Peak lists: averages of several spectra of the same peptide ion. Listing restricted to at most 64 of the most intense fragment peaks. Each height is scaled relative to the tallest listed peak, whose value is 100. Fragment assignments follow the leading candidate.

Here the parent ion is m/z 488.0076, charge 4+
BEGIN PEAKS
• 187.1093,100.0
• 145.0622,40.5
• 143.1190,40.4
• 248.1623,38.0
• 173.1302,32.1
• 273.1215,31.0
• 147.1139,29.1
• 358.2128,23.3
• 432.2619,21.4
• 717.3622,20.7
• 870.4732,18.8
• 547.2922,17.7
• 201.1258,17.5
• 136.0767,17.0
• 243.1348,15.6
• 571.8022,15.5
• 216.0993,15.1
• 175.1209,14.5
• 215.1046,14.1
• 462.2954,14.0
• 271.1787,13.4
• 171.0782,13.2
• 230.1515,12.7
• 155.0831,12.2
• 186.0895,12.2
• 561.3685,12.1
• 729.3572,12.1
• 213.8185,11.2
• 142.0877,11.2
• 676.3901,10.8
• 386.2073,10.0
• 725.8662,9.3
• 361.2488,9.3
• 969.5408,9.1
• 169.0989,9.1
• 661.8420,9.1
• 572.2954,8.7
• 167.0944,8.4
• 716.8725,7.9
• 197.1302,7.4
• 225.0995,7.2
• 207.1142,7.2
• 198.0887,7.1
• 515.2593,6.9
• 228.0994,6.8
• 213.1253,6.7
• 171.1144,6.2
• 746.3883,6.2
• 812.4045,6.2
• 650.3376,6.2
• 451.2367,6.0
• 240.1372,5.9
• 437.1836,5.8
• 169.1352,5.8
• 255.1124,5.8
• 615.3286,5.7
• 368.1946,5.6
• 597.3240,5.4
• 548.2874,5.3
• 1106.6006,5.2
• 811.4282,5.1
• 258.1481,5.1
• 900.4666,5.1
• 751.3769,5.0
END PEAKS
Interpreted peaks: 147.1139 (y1); 248.1623 (y2); 361.2488 (y3); 462.2954 (y4); 561.3685 (y5); 676.3901 (y6); 870.4732 (y7); 969.5408 (y8); 1106.6006 (y9); 597.3240 (y10²⁺); 661.8420 (y11²⁺); 725.8662 (y12²⁺); 201.1258 (b2); 258.1481 (b3); 386.2073 (b5); 716.8725 (y12-H2O²⁺); 717.3622 (y12-NH3²⁺); 240.1372 (b3-H2O); 368.1946 (b5-H2O); 173.1302 (a2); 230.1515 (a3); 358.2128 (a5); 650.3376 (prec³⁺); 186.0895 (int GAG); 198.0887 (int SGA-H2O); 216.0993 (int SGA); 273.1215 (int SGAG)
Hits:
* ISGAGIQESHVH[Carbamidomethyl]DVTITK	0.98
From protein: Inosine-5'-monophosphate dehydrogenase (guaB, P0ADG7)
Species: Escherichia coli

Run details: The biological source of the sample is Escherichia coli. The fragmentation method was HCD.